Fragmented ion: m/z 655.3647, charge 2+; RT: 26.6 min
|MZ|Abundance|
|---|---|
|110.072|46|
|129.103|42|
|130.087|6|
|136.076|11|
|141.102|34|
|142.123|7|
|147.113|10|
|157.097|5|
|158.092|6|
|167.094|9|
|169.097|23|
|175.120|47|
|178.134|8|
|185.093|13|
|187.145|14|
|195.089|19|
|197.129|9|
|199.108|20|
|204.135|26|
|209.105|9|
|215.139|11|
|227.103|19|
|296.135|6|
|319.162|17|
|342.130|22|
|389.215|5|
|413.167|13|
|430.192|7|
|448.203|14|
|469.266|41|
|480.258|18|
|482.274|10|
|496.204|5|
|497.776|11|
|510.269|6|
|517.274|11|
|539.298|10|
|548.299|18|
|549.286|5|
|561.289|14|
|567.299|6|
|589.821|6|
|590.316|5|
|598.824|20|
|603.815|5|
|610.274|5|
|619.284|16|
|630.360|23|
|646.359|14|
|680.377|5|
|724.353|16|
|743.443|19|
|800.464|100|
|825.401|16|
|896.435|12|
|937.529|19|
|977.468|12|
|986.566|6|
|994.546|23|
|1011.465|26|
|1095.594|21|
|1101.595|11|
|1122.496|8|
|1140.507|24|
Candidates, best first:
- LTTGHGLLQVDR (0.99)
Chemical formula: C56H96N18O18; Mass error: -0.1 ppm; Share of listed intensity explained: 51%; Bond coverage: 10 of 11
Peak labels: H immonium = 110.07 | y1-17 = 158.09 | GH-28 internal = 167.09 | y1 = 175.12 | a2 = 187.15 | GH internal = 195.09 | b2-18 = 197.13 | b2 = 215.14 | TGH internal = 296.14 | y3 = 389.22 | y8^2 = 469.27 | a5 = 482.27 | y9^2 = 497.78 | b5 = 510.27 | y4 = 517.27 | y10-18^2 = 539.30 | y10^2 = 548.30 | y11-18^2 = 589.82 | y11-17^2 = 590.32 | y11^2 = 598.82 | y5 = 630.36 | parent-18^2 = 646.36 | b7 = 680.38 | y6 = 743.44 | y7 = 800.46 | y8 = 937.53 | y9 = 994.55 | y10 = 1095.59
Likely also present: APEDATYLEDGK, charge 2, m/z 654.80; its peaks: y1 = 147.11 | b2 = 169.10 | y2 = 204.14 | y3 = 319.16 | b4 = 413.17 | y4 = 448.20 | y5 = 561.29 | y6 = 724.35 | y7 = 825.40 | y8 = 896.44 | y9 = 1011.47 | y10 = 1140.51

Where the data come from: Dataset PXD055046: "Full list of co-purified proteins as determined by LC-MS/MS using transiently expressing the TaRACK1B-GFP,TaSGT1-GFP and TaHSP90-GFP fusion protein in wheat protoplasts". organism=Triticum aestivum. GFP-tagged wheat proteins TaRACK1B, TaSGT1 and TaHSP90 were transiently expressed in wheat protoplasts and immunoprecipitated to identify their co-purifying interacting proteins by LC-MS/MS. Each run holds the pull-down of one bait protein. Sample details: material: protoplasts; genotype: transient expression of TaSGT1-GFP; treatment: bait TaSGT1-GFP; time: 16 h after transfection; extract: immunoprecipitation eluate. The proteins were cleaved with trypsin. The spectra were recorded with HCD fragmentation.